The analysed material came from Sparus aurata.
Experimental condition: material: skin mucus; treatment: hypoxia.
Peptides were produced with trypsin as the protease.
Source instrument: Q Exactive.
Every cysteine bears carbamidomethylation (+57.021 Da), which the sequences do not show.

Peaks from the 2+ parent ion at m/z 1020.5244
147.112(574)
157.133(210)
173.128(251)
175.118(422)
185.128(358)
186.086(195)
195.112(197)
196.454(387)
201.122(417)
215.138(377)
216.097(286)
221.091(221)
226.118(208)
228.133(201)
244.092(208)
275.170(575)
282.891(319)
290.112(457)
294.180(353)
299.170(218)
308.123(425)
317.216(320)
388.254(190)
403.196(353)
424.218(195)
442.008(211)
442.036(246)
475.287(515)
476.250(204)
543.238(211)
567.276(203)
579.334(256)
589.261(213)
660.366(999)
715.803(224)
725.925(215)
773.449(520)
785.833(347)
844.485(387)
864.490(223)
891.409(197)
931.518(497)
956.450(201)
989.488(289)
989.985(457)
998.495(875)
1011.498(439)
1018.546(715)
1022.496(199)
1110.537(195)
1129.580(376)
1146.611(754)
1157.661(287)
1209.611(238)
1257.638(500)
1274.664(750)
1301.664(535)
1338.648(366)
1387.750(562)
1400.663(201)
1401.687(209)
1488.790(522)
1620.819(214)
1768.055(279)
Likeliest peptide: GYSLMTLQQSSALGGASLGAK (0.99)
Formula: C87H146N24O30S
Mass error: -0.7 ppm
Cleavages seen: 15 of 20
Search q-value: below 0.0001
Source protein: N-acetyl-D-glucosamine kinase (NAGK, A0A671VP11)
Observed mass: 2039.034 Da
Order not fixed by the main ion series: G1-Y2, L4-M5, G14-A16, G19-A20
Assigned peaks:
mz,ion
147.112,y1
157.133,int AL-CO
185.128,int AL
186.086,int GGA
201.122,y2-NH3
215.138,int TL
216.097,int QS
221.091,b2
228.133,int LGG
275.170,y3
290.112,b3-H2O
299.170,int ALGG
308.123,b3
388.254,y4
403.196,b4-H2O
475.287,y5
660.366,y8
773.449,y9
844.485,y10
931.518,y11
1018.546,y12
1022.496,b9
1129.580,y13-NH3
1146.611,y13
1257.638,y14-NH3
1274.664,y14
1387.750,y15
1488.790,y16